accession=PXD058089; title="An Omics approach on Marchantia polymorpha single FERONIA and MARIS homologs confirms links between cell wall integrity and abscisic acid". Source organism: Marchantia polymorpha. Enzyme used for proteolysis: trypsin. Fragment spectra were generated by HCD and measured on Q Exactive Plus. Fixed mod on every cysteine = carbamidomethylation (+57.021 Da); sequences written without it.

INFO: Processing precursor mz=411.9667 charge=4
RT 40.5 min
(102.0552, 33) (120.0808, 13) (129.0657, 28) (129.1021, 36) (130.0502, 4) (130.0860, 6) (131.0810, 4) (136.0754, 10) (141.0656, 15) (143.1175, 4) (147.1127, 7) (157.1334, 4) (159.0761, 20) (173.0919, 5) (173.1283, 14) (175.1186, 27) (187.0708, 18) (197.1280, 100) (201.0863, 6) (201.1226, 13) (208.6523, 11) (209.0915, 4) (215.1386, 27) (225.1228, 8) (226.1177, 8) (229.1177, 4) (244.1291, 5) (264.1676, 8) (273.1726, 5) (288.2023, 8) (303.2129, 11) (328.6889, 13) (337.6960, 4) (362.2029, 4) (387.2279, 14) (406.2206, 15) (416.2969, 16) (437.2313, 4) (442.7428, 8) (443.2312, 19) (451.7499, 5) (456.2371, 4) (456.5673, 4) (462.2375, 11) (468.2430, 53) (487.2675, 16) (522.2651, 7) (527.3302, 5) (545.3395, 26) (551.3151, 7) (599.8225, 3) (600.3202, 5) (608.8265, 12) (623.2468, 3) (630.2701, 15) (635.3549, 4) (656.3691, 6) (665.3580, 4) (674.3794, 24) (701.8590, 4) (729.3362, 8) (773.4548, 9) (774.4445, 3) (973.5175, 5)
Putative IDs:
1) EIGEDKAEVEELKR (99%)
Theoretical neutral mass: 1643.8366 Da
Precursor mass error: +0.6 ppm
Share of listed intensity explained: 58%
Bonds covered: 11 of 13
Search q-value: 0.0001
Measured neutral mass: 1643.838 Da
Order not fixed by the main ion series: E1-I2, G3-E4
Peak annotations: 468.2430 = y_12^3; 102.0552 = a_1; 175.1186 = y_1; 215.1386 = a_2; 545.3395 = y_4; 674.3794 = y_5; 159.0761 = int(GE-CO); 443.2312 = y_7-NH3^2; 187.0708 = int(GE); 416.2969 = y_3; 487.2675 = y_8^2; 406.2206 = y_10^3; 387.2279 = y_6^2; 201.1226 = int(EV-CO); 328.6889 = y_5-H2O^2; 608.8265 = y_10^2; 303.2129 = y_2; 208.6523 = y_3^2; 773.4548 = y_6; 225.1228 = b_2-H2O; 442.7428 = y_7-H2O^2; 264.1676 = y_4-H2O^2; 551.3151 = y_9^2; 201.0863 = int(AE); 656.3691 = y_5-H2O; 244.1291 = int(DK); 173.0919 = int(AE-CO); 527.3302 = y_4-H2O; 273.1726 = y_4^2; 451.7499 = y_7^2; 600.3202 = y_10-NH3^2; 337.6960 = y_5^2; 701.8590 = y_12^2; 229.1177 = int(EV); 599.8225 = y_10-H2O^2